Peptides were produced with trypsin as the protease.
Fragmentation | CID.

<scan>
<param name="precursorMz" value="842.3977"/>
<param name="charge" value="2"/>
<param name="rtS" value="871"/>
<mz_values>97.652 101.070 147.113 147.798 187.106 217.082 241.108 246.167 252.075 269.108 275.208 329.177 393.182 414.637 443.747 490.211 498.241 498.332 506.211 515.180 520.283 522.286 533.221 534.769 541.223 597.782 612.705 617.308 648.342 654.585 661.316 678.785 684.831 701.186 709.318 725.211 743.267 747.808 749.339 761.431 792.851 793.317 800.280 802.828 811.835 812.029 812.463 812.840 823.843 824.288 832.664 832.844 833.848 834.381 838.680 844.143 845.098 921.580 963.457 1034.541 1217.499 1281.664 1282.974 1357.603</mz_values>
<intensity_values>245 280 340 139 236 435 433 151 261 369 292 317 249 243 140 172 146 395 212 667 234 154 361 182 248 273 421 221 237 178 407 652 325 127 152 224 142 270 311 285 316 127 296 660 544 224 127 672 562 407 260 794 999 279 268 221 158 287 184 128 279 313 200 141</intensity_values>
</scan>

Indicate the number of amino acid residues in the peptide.
14 amino acid residues.

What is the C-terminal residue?
K = lysine.

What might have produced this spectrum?
VSESSC(+57.02)LC(+57.02)LQMNKK
Confidence: 0.99

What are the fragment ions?
101.070 = immonium Q, 147.113 = y1, 187.106 = b2, 275.208 = y2, 490.211 = b5, 520.283 = y4, 597.782 = y9++, 648.342 = y5, 684.831 = y11++, 749.339 = y12++, 761.431 = y6, 792.851 = y13++, 1034.541 = y8

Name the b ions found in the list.
b2 and b5.

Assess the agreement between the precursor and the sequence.
Theoretical m/z 842.3968; mass error +1.1 ppm.

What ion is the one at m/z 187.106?
Peak at m/z 187.106, assigned b2: the first 2 residues (VS), charge 1+.

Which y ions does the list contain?
y1, y2, y4, y5, y6, y8, y9, y11, y12 and y13.